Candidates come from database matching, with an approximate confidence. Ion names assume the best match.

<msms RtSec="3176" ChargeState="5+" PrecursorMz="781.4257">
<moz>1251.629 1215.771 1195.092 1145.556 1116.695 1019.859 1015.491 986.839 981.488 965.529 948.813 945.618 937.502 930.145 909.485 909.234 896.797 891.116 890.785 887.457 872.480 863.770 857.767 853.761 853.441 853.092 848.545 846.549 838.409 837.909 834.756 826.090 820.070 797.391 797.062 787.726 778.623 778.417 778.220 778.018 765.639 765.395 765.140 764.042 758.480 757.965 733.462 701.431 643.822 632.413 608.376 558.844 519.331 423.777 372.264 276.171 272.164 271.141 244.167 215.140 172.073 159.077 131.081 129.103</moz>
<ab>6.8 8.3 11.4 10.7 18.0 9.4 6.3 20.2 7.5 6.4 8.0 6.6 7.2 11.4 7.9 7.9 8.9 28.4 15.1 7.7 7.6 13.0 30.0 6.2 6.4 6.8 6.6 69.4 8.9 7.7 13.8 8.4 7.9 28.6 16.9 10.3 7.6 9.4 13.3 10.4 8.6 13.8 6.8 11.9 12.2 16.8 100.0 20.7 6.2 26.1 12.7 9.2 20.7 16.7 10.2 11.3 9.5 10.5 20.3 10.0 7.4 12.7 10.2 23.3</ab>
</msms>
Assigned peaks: 733.462 is y6, 846.549 is y7, 797.391 is b8-H2O, 632.413 is y5, 129.103 is y1-H2O, 519.331 is y4, 701.431 is y13++, 244.167 is y2, 986.839 is b29+++, 1116.695 is y10, 797.062 is b23+++, 757.965 is y14++, 423.777 is y7++, 834.756 is b24+++, 778.220 is prec-NH3^5 13C, 863.770 is b25+++, 159.077 is b2, 608.376 is y11++, 764.042 is b22+++, 1195.092 is b23++, 276.171 is internal FK, 1145.556 is b22++, 271.141 is internal VGN, 778.018 is prec-NH3^5, 131.081 is a2, 372.264 is y3, 215.140 is internal IT, 272.164 is b3, 1019.859 is b30+++, 778.417 is prec-NH3^5 13C2, 558.844 is y10++, 896.797 is b26+++, 838.409 is b16++ 13C, 1215.771 is y11, 948.813 is b28+++, 837.909 is b16++, 778.623 is prec-NH3^5 13C3, 172.073 is internal NG, 1251.629 is b24++, 945.618 is y8, 1015.491 is b10
Hits:
1. SALENGDKAEMAEKISKETGAEVISVVGNVITIFKPK: 0.90
Elemental formula: C171H288N44O57S
Calculated monoisotopic mass: 3902.0711 Da
Mass error: +5.4 ppm
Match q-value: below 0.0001
Species: Methanococcus maripaludis
Residues the ladder does not order: S1-A2, E4-E10, M11-S16, K17-E22, P36-K37

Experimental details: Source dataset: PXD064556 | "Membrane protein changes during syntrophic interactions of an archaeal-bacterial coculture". The study's record names Nitratidesulfovibrio vulgaris str. Hildenborough and Methanococcus maripaludis S2. Experimental condition: treatment: monoculture; material: whole cells; medium: CCMA medium, anaerobic, 37 °C; time: stationary phase. Digestion protease: trypsin. The spectra come from Orbitrap Exploris 480, and fragmentation was by HCD.